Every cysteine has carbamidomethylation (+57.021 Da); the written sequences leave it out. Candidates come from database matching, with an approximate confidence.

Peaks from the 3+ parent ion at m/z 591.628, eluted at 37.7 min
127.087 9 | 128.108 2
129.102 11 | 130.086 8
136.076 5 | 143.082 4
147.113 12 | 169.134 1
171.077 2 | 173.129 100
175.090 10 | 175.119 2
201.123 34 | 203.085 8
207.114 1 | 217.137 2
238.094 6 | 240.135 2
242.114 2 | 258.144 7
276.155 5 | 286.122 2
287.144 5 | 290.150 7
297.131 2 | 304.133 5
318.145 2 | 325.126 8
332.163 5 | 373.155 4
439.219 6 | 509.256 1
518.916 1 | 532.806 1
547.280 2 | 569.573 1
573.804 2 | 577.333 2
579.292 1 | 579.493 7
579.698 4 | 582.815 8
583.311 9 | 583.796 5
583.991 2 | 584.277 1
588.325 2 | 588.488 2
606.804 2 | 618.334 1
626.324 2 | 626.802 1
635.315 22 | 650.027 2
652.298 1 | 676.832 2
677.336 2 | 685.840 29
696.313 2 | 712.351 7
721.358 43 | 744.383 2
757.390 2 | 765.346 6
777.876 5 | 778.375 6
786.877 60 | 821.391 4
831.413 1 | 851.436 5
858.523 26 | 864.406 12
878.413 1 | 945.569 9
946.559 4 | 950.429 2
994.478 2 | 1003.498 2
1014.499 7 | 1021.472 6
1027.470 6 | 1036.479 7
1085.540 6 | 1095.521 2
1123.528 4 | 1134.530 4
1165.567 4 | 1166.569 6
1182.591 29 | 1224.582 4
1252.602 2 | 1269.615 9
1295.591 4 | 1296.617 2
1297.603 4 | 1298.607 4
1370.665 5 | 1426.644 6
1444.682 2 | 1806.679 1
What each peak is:
129.102  y1-H2O
130.086  y1-NH3
136.076  immonium Y
147.113  y1
173.129  a2
175.090  internal MA-CO
201.123  b2
203.085  internal MA
258.144  y2-H2O
276.155  y2
286.122  internal MAT-H2O
304.133  internal MAT
332.163  b3
439.219  y3
626.802  y10-NH3 2+
635.315  y10 2+
676.832  y11-H2O 2+
677.336  y11-H2O 2+ 13C
685.840  y11 2+
712.351  y12-H2O 2+
721.358  y12 2+
744.383  internal PAYRQQ
777.876  y13-H2O 2+
778.375  y13-H2O 2+ 13C
786.877  y13 2+
851.436  y6
1014.499  y7
1085.540  y8
1165.567  y9-NH3
1166.569  y9-NH3 13C
1182.591  y9
1252.602  y10-NH3
1269.615  y10
1370.665  y11
Putative peptide: SLMATSPAYRQQYEK (confidence 99%)
Modified residues: none
Elemental formula: C77H121N21O25S
Monoisotopic mass: 1771.8563 Da
Share of listed intensity explained: 65%
Backbone bonds with an ion: 11 of 14
From protein: Zinc finger protein 608 (ZNF608, Q9ULD9)
Observed mass: 1771.862 Da
Stretches of unproven order: S1-L2, R10-Q12

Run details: The biological source of the sample is Homo sapiens. Digested with trypsin. MS/MS fragmentation: HCD.